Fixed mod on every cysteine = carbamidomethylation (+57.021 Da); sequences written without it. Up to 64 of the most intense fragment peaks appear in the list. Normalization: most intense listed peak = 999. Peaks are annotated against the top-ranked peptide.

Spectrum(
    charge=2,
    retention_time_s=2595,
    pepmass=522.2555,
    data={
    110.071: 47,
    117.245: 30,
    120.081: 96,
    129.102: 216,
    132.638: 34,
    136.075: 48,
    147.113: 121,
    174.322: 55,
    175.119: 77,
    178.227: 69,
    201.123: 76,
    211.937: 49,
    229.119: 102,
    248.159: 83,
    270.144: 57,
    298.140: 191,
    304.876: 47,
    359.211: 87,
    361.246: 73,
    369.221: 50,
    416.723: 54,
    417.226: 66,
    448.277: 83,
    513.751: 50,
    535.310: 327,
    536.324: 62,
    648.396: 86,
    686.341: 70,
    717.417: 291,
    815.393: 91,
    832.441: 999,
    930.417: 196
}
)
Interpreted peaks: y1-H2O 129.102, y1 147.113, a2 201.123, b2 229.119, y2 248.159, b3-H3PO4 298.140, y7-H3PO4^2 359.211, y3 361.246, y8-H3PO4^2 416.723, y4 448.277, y5 535.310, y6 648.396, y7-H3PO4 717.417, y7 815.393, y8-H3PO4 832.441, y8 930.417
Best hit: IDS[+79.9663]ISSLTK
Reliability: firm
Modified residues: phosphorylation on S3
Formula: C41H75N10O19P
Error: +1.6 ppm
Cleavages seen: 8 of 8
Order taken from the database: none

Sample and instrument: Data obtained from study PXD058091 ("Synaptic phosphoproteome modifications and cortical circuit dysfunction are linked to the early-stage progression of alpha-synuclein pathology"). Organism(s): Mus musculus. The sample: strain: C57; material: sensorimotor cortex homogenate; treatment: alpha-synuclein preformed fibrils; time: 3 months post-injection; extract: phosphopeptide enrichment (PolyMAC). Digestion of the proteins employed trypsin. Instrument: Orbitrap Fusion Lumos; fragmentation: HCD.